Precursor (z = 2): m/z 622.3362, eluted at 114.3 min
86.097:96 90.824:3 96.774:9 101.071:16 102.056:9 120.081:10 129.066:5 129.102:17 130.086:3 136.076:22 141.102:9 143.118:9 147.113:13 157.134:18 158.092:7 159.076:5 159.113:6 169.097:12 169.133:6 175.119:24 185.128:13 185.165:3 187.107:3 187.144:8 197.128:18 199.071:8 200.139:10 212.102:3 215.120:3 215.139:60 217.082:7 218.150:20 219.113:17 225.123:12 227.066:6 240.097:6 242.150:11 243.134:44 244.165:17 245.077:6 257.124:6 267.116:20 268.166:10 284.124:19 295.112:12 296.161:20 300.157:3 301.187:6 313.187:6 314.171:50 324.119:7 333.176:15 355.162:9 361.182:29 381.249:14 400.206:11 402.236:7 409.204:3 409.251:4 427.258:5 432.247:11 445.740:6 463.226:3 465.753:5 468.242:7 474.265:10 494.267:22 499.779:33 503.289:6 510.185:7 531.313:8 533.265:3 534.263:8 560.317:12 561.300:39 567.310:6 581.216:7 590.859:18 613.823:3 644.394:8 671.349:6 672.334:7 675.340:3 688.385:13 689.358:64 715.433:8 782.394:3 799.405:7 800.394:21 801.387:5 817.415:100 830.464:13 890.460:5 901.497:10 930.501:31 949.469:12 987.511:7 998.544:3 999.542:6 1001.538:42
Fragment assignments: [(817.415, "y7"), (86.097, "imm(L/I)"), (689.358, "y6"), (215.139, "a2"), (314.171, "b3"), (243.134, "b2"), (1001.538, "y9"), (561.300, "y5"), (930.501, "y8"), (361.182, "y3"), (175.119, "y1"), (800.394, "y7-NH3"), (296.161, "b3-H2O"), (157.134, "int(LA-CO)"), (101.071, "imm(Q)"), (185.128, "int(LA)"), (225.123, "b2-H2O"), (242.150, "int(IQ)"), (400.206, "y7-H2O++"), (474.265, "y4"), (102.056, "a1"), (158.092, "y1-NH3"), (799.405, "y7-H2O"), (672.334, "y6-NH3"), (671.349, "y6-H2O"), (257.124, "int(QQ)"), (313.187, "int(AIQ)"), (465.753, "y8++"), (427.258, "b4"), (613.823, "precursor-NH3++"), (300.157, "int(IGE)")]
Putative IDs: {"ELAIQQSIGER": "99%"}
Theoretical neutral mass: 1242.6568 Da | Mass error: +0.8 ppm | Backbone bonds with an ion: 8 of 10 | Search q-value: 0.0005 | Precursor neutral mass: 1242.658 Da

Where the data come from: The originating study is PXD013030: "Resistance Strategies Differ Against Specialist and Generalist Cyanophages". Proteins extracted in 2% SDC with sonication, reduced, alkylated and digested twice with trypsin, desalted on C18 tips; label-free reverse-phase nanoLC (180 min gradient) on a Q Exactive Plus, positive mode, top-10 HCD. Sample conditions: organism: Synechococcus; treatment: cyanophage infection. The digest was prepared with trypsin. Precursor fragmentation: HCD.